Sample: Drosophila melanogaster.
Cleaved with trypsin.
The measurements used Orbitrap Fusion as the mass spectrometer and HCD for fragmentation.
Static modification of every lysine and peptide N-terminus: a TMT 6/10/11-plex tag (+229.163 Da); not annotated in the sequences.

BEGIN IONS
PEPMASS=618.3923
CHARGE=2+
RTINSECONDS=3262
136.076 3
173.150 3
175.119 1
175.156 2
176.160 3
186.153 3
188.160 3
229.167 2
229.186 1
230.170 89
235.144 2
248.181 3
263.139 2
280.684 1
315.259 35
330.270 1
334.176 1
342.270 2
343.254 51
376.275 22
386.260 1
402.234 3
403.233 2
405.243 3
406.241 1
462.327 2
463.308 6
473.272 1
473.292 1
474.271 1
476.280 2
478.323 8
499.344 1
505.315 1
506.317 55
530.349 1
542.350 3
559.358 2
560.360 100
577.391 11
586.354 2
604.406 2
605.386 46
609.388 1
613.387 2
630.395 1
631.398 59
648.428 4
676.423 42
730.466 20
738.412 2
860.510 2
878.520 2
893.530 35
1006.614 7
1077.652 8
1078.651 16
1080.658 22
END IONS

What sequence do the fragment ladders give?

The neutral mass of the precursor (m/z 618.3923, 2+) is 1234.770 Da.

y series read C-terminus first; origin at water plus a proton (19.018):
y1 376.275: +357.257 = K(+229.16)
y2 463.308: +87.033 = S
y3 560.360: +97.052 = P
y4 631.398: +71.038 = A
y5 730.466: +99.068 = V
y6 893.530: +163.064 = Y
Remaining mass between the last y ion and MH+: 342.25 = L/I with the terminal +229.16

b series, read from the N-terminus, beginning at a proton (1.007):
b1 343.254: +342.247 = L/I with the terminal +229.16
b2 506.317: +163.063 = Y
b3 605.386: +99.069 = V
b4 676.423: +71.037 = A
b6 860.510: +184.087 = possibly P + S (order not shown)
Last b -> MH+ - H2O (whole peptide): 357.26 = K(+229.16)

It matches IYVAPSK, which is 1234.769 Da by calculation. These steps cannot tell L from I.

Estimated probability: 99%
Explained peaks:
  136.076 immonium Y
  230.170 whole tag
  235.144 YV-CO internal
  263.139 YV internal
  315.259 a1
  334.176 YVA internal
  343.254 b1
  376.275 y1
  463.308 y2
  478.323 a2
  506.317 b2
  542.350 y3-H2O
  560.360 y3
  577.391 a3
  605.386 b3
  609.388 p-H2O²⁺
  613.387 y4-H2O
  631.398 y4
  648.428 a4
  676.423 b4
  730.466 y5
  860.510 b6
  893.530 y6